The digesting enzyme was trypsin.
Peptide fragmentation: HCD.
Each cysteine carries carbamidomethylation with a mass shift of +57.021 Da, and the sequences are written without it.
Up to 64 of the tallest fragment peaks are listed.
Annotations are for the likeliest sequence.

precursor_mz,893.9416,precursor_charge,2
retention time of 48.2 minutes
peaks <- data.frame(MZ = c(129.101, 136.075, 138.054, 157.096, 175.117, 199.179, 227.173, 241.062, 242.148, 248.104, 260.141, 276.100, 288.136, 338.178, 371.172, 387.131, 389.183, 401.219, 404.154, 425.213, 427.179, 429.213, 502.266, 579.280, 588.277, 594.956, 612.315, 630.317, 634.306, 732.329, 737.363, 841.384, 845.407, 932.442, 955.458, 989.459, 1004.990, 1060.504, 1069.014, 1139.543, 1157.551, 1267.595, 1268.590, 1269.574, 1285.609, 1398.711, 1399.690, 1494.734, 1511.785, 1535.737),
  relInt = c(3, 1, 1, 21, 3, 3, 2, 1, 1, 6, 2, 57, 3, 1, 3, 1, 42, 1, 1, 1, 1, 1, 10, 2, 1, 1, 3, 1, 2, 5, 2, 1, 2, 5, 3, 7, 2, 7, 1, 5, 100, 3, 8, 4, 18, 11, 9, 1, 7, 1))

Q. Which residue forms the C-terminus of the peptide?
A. Arginine, R.

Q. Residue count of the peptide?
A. Number of residues: 16.

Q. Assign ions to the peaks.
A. 175.117 = y1; 338.178 = y2; 425.213 = y3; 588.277 = y4; 732.329 = y6; 845.407 = y7; 932.442 = y8; 989.459 = y9; 1060.504 = y10; 1157.551 = y11; 579.280 = y11++; 1285.609 = y12; 1398.711 = y13; 1511.785 = y14; 276.100 = b2; 389.183 = b3; 502.266 = b4; 630.317 = b5; 1139.543 = y11-H2O; 1267.595 = y12-H2O; 1268.590 = y12-NH3; 634.306 = y12-H2O++; 1494.734 = y14-NH3; 371.172 = b3-H2O; 612.315 = b5-H2O; 248.104 = a2; 199.179 = internal LL-CO; 227.173 = internal LL; 242.148 = internal LQ; 136.075 = Y immonium

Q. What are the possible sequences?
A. {"(carb)-TMLLQPAGSLGSYSYR": "99%"}

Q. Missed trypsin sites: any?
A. No.

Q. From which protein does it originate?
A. Prostaglandin-H2 D-isomerase (PTGDS, P41222), residues 93 to 108.